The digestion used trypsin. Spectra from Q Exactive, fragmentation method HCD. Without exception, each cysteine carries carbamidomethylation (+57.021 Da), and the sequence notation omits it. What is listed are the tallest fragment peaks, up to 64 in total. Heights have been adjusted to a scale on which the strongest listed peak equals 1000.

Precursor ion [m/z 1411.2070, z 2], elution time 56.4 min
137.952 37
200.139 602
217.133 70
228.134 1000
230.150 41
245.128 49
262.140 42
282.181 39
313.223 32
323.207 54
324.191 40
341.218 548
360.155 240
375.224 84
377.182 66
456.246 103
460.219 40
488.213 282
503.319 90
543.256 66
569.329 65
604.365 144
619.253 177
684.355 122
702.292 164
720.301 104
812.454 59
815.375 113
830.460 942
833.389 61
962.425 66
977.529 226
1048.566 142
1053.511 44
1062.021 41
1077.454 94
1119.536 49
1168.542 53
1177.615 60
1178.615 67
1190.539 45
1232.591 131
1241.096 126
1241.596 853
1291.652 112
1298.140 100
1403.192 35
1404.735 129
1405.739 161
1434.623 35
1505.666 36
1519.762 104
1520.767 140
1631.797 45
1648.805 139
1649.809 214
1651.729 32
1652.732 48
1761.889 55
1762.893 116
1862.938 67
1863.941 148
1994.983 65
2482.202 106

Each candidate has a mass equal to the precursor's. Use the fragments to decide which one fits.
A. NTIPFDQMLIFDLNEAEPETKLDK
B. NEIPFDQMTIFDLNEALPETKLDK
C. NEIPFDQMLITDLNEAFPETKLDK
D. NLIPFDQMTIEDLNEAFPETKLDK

Result: D, NLIPFDQMTIEDLNEAFPETKLDK. Count the b and y ions that match: 7 for A, 5 for B, 11 for C and 17 for D.

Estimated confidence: 0.99
Assignments:
* 228.134 = b_2
* 830.460 = y_7
* 200.139 = a_2
* 341.218 = b_3
* 488.213 = internal PFDQ
* 360.155 = internal PFD
* 977.529 = y_8
* 1649.809 = y_14 13C
* 619.253 = internal PFDQM
* 1405.739 = y_12 13C
* 1863.941 = y_16 13C
* 604.365 = y_5
* 1048.566 = y_9
* 1520.767 = y_13 13C
* 1648.805 = y_14
* 1232.591 = y_21-NH3²⁺
* 1404.735 = y_12
* 1241.096 = y_21²⁺
* 684.355 = internal PETKLD
* 1762.893 = y_15 13C
* 1291.652 = y_11
* 1519.762 = y_13
* 720.301 = internal PFDQMT
* 456.246 = internal PETK
* 503.319 = y_4
* 375.224 = y_3
* 217.133 = internal PF-CO
* 1862.938 = y_16
* 1178.615 = y_10 13C
* 569.329 = internal PETKL
* 1177.615 = y_10
* 812.454 = y_7-H2O
* 1761.889 = y_15
* 323.207 = b_3-H2O
* 245.128 = internal PF
* 262.140 = y_2
* 230.150 = internal TK
* 324.191 = b_3-NH3
* 313.223 = a_3